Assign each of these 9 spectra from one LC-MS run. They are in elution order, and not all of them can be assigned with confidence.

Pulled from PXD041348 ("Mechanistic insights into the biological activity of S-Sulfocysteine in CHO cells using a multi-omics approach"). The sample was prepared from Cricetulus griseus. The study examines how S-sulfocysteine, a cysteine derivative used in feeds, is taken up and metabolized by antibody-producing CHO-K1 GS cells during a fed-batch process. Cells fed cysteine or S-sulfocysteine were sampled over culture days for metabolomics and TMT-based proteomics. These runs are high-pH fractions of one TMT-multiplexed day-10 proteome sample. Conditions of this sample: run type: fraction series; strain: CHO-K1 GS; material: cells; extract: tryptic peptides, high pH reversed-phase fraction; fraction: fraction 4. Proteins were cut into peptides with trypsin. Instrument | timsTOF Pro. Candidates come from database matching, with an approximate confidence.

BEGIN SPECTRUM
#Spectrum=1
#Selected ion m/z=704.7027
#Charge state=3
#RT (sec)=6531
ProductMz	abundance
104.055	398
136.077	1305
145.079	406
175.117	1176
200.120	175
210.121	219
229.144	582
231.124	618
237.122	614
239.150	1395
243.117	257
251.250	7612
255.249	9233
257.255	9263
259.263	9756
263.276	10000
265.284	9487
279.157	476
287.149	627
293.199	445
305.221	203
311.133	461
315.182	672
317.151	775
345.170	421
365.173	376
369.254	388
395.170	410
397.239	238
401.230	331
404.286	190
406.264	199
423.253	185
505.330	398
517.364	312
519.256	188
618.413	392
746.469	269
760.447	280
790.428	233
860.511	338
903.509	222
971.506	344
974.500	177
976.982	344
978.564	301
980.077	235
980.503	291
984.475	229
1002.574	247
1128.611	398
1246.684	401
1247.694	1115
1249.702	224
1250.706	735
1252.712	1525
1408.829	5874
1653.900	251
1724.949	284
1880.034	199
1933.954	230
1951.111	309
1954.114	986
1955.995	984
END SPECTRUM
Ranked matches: no peptide assigned
Seems to contain ions of: (+304.21)-TVLQNYLPR, charge 2, m/z 704.42; its peaks: 175.117 is y_1; 505.330 is b_2; 618.413 is b_3; 746.469 is b_4; 860.511 is b_5; 903.509 is y_7; 1002.574 is y_8

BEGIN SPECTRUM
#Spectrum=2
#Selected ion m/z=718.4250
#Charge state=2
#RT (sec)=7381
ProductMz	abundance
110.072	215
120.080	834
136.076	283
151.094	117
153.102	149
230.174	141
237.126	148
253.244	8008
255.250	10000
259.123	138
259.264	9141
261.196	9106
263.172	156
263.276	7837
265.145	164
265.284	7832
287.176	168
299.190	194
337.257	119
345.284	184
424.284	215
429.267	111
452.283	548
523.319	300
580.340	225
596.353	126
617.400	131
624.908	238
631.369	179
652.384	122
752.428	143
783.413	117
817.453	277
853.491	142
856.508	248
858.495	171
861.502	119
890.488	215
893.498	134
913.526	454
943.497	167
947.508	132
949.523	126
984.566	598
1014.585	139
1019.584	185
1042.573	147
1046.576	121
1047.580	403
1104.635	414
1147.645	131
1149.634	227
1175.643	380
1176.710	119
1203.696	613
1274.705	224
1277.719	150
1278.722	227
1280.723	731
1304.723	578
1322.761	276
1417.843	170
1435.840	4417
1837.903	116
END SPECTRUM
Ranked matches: not identified

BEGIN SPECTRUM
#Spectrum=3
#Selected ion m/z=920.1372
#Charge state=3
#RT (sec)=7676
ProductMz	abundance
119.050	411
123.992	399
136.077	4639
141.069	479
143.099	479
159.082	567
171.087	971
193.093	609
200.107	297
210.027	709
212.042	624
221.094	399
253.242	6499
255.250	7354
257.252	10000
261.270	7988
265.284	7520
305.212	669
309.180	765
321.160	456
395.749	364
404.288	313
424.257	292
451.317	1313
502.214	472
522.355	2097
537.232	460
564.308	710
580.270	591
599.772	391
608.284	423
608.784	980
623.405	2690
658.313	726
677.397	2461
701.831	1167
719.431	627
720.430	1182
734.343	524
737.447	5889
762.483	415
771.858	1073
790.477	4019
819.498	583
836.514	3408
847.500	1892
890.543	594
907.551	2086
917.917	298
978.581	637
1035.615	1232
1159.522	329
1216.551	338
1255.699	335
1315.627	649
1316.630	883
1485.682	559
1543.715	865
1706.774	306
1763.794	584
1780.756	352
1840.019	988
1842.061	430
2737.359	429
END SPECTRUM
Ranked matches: not identified

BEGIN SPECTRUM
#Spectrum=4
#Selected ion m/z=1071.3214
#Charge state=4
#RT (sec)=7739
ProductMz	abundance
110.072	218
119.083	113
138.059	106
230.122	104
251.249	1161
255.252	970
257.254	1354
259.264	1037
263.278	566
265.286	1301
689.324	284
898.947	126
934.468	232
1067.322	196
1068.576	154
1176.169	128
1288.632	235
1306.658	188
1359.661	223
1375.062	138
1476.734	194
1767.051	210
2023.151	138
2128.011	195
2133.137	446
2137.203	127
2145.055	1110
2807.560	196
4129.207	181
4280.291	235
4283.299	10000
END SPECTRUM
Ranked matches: unassigned

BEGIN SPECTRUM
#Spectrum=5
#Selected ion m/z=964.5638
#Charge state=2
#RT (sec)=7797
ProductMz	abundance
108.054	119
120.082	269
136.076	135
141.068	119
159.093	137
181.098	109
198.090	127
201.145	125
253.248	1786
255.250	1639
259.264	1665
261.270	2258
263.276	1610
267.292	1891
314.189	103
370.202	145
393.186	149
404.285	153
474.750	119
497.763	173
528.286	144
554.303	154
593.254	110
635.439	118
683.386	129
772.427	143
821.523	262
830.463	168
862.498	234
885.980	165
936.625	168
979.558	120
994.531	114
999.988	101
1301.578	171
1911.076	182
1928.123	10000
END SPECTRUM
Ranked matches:
  (+304.21)-VNYQANIWALK(+304.21) (75%)
Matched peaks: 136.076 is Imm-Y; 159.093 is Imm-W; 404.285 is b_1; 635.439 is y_3; 821.523 is y_4; 994.531 is b_6; 1928.123 is p

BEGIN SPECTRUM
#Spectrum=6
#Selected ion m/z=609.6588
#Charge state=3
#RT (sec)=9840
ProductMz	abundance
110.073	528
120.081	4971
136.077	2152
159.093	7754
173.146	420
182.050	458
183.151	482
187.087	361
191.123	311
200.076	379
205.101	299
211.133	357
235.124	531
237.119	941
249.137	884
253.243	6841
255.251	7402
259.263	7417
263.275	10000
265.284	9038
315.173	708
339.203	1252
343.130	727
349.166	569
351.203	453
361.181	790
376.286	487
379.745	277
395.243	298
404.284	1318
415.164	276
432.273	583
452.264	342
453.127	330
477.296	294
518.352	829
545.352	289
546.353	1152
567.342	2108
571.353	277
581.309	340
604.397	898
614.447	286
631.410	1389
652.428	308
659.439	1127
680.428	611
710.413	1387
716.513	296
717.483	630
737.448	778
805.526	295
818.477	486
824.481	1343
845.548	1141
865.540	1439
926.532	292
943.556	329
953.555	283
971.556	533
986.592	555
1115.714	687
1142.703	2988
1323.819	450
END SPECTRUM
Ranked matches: not identified

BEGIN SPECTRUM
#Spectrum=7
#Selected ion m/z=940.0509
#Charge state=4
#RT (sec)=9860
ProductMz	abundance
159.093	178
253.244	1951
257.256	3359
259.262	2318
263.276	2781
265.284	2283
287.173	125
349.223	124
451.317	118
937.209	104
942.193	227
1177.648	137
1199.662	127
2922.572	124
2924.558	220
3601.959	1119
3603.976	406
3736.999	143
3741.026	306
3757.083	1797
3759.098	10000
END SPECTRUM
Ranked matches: no confident match

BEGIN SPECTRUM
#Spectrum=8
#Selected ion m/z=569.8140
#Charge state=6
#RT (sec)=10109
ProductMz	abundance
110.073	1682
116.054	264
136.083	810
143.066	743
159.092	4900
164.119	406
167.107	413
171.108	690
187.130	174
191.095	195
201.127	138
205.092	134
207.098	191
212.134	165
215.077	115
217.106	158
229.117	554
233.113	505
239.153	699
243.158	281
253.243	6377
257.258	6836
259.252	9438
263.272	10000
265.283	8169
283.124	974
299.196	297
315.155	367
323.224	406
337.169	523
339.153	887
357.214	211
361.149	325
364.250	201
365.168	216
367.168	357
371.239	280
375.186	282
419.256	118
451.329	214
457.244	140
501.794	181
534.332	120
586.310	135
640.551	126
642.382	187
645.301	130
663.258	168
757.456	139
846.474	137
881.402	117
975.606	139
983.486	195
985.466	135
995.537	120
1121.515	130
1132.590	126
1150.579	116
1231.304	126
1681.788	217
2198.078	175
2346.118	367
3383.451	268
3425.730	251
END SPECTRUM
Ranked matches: no confident match

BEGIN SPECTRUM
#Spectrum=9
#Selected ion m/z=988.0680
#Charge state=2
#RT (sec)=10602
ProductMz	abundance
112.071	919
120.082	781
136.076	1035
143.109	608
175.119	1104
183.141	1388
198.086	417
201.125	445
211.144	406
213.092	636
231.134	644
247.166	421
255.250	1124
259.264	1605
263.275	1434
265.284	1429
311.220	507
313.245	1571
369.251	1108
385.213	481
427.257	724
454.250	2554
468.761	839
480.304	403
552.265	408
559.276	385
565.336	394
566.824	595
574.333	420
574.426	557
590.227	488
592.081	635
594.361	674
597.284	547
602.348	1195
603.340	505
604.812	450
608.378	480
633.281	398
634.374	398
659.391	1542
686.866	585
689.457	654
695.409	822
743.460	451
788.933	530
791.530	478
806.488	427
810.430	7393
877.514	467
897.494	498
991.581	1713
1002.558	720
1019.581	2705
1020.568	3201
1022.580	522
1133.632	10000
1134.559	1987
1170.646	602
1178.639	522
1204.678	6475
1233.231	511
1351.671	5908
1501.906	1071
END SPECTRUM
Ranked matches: no reliable match